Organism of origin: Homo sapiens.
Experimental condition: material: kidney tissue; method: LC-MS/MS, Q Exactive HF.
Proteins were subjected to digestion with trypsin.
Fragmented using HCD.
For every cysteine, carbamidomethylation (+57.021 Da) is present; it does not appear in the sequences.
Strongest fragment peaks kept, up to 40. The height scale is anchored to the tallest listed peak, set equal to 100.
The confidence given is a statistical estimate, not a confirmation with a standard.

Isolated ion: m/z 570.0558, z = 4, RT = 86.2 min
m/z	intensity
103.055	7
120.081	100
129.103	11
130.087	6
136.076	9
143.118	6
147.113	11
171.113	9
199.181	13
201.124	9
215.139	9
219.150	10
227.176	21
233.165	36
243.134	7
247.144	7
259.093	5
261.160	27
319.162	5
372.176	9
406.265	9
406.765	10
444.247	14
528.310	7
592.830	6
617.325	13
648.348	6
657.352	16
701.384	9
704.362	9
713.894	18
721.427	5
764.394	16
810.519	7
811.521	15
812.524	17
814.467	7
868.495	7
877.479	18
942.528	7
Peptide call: FVETNLFLEEIQIKEPAEK
Probability: 99%
Modifications: none
Elemental formula: C105H165N23O33
Calculated mass: 2276.1940 Da
Precursor error: +0.0 ppm
Intensity explained: 63%
Bond coverage: 11 of 18
Observed mass: 2276.194 Da
Order not fixed by the main ion series: F1-V2, E3-L6, K14-E15, P16-E18
Matched peaks:
120.081 → imm(F)
233.165 → LF-CO internal
261.160 → LF internal
713.894 → y12++
657.352 → y11++
444.247 → y4+
147.113 → y1+
129.103 → y1-H2O+
219.150 → a2+
701.384 → y6+
215.139 → LE-CO internal
704.362 → b6+
372.176 → LEE internal
243.134 → LE internal
528.310 → y9++
814.467 → y7+
247.144 → b2+
942.528 → y8+
130.087 → y1-NH3+
592.830 → y10++
648.348 → y11-H2O++
259.093 → EE internal